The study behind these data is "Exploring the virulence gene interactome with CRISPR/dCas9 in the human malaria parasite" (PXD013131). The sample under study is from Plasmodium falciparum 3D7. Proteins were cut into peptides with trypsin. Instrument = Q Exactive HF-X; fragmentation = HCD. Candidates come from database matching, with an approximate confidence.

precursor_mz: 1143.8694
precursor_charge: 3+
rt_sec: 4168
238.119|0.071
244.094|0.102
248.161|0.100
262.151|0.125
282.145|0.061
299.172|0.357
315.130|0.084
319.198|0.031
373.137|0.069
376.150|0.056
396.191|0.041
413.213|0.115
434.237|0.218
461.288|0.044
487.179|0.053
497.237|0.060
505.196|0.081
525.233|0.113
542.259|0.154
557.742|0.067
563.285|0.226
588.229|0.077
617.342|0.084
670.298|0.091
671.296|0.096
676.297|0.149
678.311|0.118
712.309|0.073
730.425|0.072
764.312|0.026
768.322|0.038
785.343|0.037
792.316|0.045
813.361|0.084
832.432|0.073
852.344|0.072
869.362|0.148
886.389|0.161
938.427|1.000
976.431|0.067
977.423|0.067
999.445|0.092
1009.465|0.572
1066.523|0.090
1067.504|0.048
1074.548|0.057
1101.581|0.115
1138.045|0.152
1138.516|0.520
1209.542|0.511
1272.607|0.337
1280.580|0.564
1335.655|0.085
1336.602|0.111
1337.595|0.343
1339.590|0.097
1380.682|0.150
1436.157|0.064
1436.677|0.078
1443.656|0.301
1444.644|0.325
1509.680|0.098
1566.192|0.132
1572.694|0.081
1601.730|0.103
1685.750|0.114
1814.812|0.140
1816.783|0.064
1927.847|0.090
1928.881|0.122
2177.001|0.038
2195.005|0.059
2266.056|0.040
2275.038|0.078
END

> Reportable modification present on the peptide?
No.

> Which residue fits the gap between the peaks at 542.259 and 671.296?
Subtraction gives 129.037, which matches the residue mass of glutamate (E) (129.043).

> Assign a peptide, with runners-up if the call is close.
NLANEENTPTAPHLIENQYAAEAPYDEWTK
Conf.: 99%
Runners-up: -

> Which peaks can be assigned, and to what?
248.161 → y2
434.237 → y3
563.285 → y4
282.145 → y4^2
678.311 → y5
938.427 → y7
1009.465 → y8
1138.516 → y9
1209.542 → y10
1280.580 → y11
1443.656 → y12
1685.750 → y14
1814.812 → y15
1927.847 → y16
2275.038 → y19
1138.045 → y19^2
1272.607 → y22^2
1444.644 → y25^2
1566.192 → y27^2
1601.730 → y28^2
299.172 → b3
413.213 → b4
542.259 → b5
671.296 → b6
785.343 → b7
886.389 → b8
1436.157 → y25-NH3^2
396.191 → b4-NH3
525.233 → b5-NH3
768.322 → b7-NH3
869.362 → b8-NH3
1066.523 → b19-H2O^2
244.094 → internal NE
315.130 → internal ANE
373.137 → internal NEE
376.150 → internal PYD
461.288 → internal PHLI
487.179 → internal NEEN
505.196 → internal PYDE
617.342 → internal PTAPHL
792.316 → internal PYDEWT